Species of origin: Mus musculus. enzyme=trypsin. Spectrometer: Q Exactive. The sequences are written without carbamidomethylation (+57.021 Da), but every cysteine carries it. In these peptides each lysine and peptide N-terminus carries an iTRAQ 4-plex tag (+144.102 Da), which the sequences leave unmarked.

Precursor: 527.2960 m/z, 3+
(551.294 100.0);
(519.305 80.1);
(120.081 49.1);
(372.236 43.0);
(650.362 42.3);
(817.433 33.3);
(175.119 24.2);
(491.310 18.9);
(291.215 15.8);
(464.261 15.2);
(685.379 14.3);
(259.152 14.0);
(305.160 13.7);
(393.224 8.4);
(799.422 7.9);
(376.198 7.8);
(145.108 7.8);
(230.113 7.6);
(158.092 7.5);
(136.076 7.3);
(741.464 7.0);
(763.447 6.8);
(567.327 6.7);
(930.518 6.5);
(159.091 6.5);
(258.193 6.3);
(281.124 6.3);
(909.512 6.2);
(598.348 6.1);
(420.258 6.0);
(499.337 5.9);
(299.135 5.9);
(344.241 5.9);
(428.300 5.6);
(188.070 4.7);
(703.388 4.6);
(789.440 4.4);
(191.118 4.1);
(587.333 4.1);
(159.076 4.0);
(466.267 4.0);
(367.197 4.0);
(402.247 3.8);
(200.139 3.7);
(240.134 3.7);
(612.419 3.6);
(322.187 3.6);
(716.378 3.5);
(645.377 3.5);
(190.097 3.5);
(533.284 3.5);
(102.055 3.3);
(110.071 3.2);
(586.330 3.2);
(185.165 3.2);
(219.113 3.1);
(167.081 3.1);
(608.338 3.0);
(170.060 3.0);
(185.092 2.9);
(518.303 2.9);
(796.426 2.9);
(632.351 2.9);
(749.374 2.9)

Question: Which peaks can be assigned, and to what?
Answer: 175.119 [y1 +R]; 322.187 [y2 +F]; 393.224 [y3 +A]; 464.261 [y4 +A]; 551.294 [y5 +S]; 650.362 [y6 +V]; 763.447 [y7 +L]; 259.152 [b1 +N]; 372.236 [b2 +I]; 519.305 [b3 +F]; 703.388 [b5 +PS]; 817.433 [b6 +N]; 930.518 [b7 +L]; 158.092 [y1-17]; 305.160 [y2-17]; 376.198 [y3-17]; 533.284 [y5-18]; 632.351 [y6-18]; 598.348 [b4-18]; 685.379 [b5-18]; 799.422 [b6-18]; 344.241 [a2]; 491.310 [a3]; 789.440 [a6]; 159.076 [internal SA]; 167.081 [internal PS-18]; 185.092 [internal PS]; 191.118 [internal AF-28]; 219.113 [internal AF]; 230.113 [internal SAA]; 281.124 [internal PSN-18]; 299.135 [internal PSN]; 120.081 [F immonium]; 145.108 [intact tag]

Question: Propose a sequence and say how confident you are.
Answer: NIFPSNLVSAAFR
Confidence: 99%

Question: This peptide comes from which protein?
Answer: Neutral amino acid transporter B(0) (Slc1a5, P51912), residues 191 to 203.